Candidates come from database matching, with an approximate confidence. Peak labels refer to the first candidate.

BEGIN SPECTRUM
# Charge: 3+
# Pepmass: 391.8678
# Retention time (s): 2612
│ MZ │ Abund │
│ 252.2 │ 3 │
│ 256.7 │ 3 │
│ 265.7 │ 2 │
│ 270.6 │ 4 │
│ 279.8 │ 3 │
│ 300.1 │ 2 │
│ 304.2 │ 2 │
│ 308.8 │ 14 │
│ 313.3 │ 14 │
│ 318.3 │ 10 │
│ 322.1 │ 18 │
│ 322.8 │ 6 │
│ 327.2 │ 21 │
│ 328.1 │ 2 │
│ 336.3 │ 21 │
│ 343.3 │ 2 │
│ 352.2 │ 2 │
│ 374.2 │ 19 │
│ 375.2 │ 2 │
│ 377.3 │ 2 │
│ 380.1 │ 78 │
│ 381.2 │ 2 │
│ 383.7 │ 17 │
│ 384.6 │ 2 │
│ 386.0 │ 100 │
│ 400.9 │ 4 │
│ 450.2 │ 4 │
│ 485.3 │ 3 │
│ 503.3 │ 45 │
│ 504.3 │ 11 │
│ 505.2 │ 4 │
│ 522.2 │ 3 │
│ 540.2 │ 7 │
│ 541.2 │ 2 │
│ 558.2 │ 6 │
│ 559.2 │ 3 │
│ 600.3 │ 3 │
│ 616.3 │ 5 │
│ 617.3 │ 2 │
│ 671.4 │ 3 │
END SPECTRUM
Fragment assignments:
- 252.2: y4^2+
- 308.8: y5^2+
- 327.2: b6-H2O^2+
- 336.3: b6^2+
- 374.2: y3
- 375.2: y3 iso1
- 386.0: precursor-H2O^3+
- 503.3: y4
- 504.3: y4 iso1
- 540.2: b5-H2O
- 541.2: b5-H2O iso1
- 558.2: b5
- 559.2: b5 iso1
- 616.3: y5
- 617.3: y5 iso1
- 671.4: b6
Suggested sequence: EHFGSLENLK
Match confidence: 90%
Elemental formula: C52H80N14O17
Monoisotopic mass: 1172.5826 Da
Mass error: -0.9 ppm
Intensity explained: 58%
Bonds covered: 3 of 9
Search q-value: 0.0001
Measured neutral mass: 1172.582 Da
Order not shown by the fragments: E1-S5, N8-K10

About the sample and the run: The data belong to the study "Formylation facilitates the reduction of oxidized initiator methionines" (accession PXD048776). Source organism: Escherichia coli. Recorded for this sample: method: C18 nanoLC, Orbitrap Fusion Lumos, positive mode, DDA CID. Proteins were subjected to digestion with trypsin. The data were collected using CID fragmentation. Fragment masses are of low resolution, good to about 0.5 m/z.